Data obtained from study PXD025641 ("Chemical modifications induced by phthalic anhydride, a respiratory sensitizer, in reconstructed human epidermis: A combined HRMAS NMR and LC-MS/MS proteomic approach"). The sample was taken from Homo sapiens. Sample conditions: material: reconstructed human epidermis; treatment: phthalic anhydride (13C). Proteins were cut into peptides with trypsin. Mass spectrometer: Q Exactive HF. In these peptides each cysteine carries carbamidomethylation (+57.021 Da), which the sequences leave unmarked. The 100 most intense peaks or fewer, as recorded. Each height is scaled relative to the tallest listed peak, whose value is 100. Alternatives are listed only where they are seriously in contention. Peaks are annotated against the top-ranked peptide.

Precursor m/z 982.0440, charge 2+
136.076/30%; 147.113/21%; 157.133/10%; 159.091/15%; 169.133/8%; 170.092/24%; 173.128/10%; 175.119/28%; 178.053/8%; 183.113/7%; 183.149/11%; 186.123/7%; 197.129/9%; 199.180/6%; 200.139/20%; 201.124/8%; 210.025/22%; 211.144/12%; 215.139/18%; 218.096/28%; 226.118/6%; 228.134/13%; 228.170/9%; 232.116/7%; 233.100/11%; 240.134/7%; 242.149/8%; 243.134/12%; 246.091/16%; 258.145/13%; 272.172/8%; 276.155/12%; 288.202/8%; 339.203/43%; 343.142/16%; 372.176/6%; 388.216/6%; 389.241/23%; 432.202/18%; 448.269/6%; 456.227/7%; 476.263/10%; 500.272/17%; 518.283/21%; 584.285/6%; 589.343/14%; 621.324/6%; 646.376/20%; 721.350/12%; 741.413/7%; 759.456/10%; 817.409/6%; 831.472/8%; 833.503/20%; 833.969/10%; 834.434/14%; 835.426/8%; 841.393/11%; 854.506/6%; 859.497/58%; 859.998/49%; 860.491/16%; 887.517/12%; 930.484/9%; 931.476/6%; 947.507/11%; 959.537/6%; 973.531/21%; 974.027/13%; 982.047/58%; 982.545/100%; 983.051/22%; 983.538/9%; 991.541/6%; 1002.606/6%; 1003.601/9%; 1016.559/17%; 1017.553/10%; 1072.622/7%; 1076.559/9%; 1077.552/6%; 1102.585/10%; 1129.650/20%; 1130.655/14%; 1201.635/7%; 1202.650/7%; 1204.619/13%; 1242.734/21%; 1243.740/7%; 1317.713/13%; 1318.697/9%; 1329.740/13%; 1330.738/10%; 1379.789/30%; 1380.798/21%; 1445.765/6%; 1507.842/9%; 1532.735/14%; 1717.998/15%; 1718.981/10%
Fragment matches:
- 147.113: y1 +K
- 276.155: y2 +E
- 389.241: y3 +L
- 518.283: y4 +E
- 646.376: y5 +K
- 759.456: y6 +I
- 887.517: y7 +Q
- 1016.559: y8 +E
- 1129.650: y9 +L
- 1242.734: y10 +L
- 1379.789: y11 +H
- 1507.842: y12 +Q
- 1717.998: y14 +PL
- 859.497: y14++
- 246.091: b2 +NM
- 343.142: b3 +P
- 456.227: b4 +L
- 584.285: b5 +Q
- 721.350: b6 +H
- 834.434: b7 +L
- 947.507: b8 +L
- 1076.559: b9 +E
- 1204.619: b10 +Q
- 1317.713: b11 +I
- 258.145: y2-H2O
- 500.272: y4-H2O
- 817.409: b7-NH3
- 930.484: b8-NH3
- 218.096: a2
- 973.531: prec-NH3++
- 183.149: internal-PL-CO
- 211.144: internal-PL
- 215.139: internal-LE-CO
- 242.149: internal-LQ
- 243.134: internal-LE
- 339.203: internal-PLQ
- 372.176: internal-ELE
- 476.263: internal-PLQH
- 589.343: internal-PLQHL
- 859.998: y14++ M+1
- 974.027: prec-NH3++ M+1
- 1017.553: y8 M+1
- 1130.655: y9 M+1
- 1243.740: y10 M+1
- 1380.798: y11 M+1
Possible peptides:
  NMPLQHLLEQIKELEK | 0.90
Mods: none | Monoisotopic mass: 1962.0608 Da | Organism: Homo sapiens